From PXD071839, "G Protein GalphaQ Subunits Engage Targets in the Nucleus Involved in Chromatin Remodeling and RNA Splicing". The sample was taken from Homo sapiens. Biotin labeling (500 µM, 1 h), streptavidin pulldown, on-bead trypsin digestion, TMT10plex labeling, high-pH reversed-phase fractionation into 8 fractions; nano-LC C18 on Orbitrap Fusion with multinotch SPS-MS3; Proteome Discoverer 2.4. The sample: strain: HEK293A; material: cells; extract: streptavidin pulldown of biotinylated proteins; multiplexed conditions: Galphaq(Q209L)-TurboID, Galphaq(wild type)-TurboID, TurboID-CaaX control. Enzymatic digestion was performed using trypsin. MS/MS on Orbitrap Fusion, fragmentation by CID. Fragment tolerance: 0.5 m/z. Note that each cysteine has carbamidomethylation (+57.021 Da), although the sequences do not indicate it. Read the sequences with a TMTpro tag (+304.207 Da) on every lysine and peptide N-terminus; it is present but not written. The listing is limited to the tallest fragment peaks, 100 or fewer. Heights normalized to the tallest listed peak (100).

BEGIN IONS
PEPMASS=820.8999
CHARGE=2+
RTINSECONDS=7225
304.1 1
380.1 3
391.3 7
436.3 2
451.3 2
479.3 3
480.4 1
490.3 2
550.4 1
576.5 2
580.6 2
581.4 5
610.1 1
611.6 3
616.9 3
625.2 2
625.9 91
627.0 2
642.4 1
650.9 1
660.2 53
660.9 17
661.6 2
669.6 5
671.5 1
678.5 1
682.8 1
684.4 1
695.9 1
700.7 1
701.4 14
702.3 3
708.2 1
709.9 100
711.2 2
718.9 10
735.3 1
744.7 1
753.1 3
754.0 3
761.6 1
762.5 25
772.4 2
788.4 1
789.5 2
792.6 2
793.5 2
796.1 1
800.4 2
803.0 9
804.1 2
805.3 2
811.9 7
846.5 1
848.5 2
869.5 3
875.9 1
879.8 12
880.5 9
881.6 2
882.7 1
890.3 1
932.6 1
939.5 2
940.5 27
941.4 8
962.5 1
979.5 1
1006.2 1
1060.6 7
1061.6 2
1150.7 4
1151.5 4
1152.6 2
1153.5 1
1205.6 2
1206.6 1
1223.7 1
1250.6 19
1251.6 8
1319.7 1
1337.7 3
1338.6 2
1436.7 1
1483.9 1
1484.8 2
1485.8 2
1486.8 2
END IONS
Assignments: y4 (391.3) | b1 (436.3) | y7 (701.4) | y7 13C (702.3) | prec-H2O++ (811.9) | b5 (869.5) | b6 (940.5) | b6 13C (941.4) | b8 (1151.5) | b8 13C (1152.6) | b9 (1250.6) | b9 13C (1251.6) | b10 (1337.7) | b10 13C (1338.6)
Best hit: MSGECAPNVSVSV - very likely, 90%
Chemical formula: C61[13C]7H114N16[15N]2O24S2
Calculated mass: 1639.7870 Da
Precursor mass error: -1.1 ppm
Share of listed intensity explained: 20%
Bonds covered: 6 of 12
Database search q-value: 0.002
Cleavage: one end was not made by the enzyme